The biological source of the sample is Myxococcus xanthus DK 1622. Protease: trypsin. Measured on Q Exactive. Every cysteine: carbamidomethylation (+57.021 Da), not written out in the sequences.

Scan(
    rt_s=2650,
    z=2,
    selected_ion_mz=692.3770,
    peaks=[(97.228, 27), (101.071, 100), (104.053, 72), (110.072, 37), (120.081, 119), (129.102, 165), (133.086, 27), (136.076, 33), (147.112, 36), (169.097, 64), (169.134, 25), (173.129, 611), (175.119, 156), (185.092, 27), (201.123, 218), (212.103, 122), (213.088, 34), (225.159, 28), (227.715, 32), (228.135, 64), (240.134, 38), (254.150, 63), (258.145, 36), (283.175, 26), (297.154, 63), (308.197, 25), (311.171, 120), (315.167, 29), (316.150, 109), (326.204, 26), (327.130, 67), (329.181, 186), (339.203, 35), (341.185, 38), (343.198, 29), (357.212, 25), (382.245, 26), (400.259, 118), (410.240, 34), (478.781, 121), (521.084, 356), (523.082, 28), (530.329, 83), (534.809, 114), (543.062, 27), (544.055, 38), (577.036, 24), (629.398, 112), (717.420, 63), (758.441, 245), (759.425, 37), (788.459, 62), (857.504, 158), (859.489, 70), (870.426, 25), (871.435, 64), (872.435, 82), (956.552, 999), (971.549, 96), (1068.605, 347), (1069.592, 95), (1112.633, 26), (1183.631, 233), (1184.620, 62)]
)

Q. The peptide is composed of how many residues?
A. Residues: 12.

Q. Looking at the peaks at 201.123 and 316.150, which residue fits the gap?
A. Gap of 115.027 observed, consistent with residue mass 115.027 for aspartate (D).

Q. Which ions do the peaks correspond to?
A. 175.119 (y1+ +R), 530.329 (y4+ +ELL), 629.398 (y5+ +V), 758.441 (y6+ +E), 857.504 (y7+ +V), 971.549 (y8+ +N), 1068.605 (y9+ +P), 534.809 (y9++), 1183.631 (y10+ +D), 201.123 (b2+ +TV), 316.150 (b3+ +D), 173.129 (a2+), 311.171 (internal-PNV), 327.130 (internal-DPN)

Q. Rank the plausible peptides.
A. TVDPNVEVELLR, probability 0.99

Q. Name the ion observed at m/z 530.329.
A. Identity of m/z 530.329: y4+ - the last 4 residues (ELLR), charge 1+.